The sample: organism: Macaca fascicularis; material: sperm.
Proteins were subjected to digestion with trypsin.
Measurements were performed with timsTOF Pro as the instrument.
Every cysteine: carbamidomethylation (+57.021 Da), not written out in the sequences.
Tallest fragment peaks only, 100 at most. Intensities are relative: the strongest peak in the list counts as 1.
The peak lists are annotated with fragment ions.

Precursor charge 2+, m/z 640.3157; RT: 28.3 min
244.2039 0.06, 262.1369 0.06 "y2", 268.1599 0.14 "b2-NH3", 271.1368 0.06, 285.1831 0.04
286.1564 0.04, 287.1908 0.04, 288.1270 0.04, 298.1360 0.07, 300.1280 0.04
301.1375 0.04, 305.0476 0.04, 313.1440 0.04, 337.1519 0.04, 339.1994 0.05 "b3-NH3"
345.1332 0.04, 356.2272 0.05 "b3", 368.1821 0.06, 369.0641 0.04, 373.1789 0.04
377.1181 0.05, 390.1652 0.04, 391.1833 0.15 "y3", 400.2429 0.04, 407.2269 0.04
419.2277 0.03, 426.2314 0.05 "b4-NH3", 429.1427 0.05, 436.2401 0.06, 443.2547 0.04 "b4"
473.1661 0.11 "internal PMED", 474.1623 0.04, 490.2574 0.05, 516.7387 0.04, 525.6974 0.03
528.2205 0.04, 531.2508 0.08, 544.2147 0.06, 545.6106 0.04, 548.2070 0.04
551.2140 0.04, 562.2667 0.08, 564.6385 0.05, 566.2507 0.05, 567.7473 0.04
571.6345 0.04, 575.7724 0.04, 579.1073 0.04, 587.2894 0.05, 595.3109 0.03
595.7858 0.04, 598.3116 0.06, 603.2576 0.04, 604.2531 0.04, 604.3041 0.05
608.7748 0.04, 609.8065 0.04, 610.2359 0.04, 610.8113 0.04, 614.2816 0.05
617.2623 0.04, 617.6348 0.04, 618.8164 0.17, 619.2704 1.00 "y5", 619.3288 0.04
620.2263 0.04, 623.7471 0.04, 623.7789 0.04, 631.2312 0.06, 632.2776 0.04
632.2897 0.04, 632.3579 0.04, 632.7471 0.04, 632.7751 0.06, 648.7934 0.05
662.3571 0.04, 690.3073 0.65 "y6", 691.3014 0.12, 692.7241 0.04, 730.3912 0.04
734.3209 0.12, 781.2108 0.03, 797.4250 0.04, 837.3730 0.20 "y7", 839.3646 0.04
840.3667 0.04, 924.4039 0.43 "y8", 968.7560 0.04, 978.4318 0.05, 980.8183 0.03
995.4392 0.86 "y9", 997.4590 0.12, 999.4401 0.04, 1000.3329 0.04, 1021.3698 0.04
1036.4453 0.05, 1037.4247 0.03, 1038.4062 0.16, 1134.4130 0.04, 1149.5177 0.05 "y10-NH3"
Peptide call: LK[+43.0058]ASFAPMEDK
Confidence: 85%
Alternative assignments: none
Chemical formula: C56H90N14O18S | Monoisotopic mass: 1278.6278 Da | Precursor error: -8.6 ppm | Matched intensity: 47% | Bond coverage: 7 of 10 | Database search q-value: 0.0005 | Observed mass: 1278.617 Da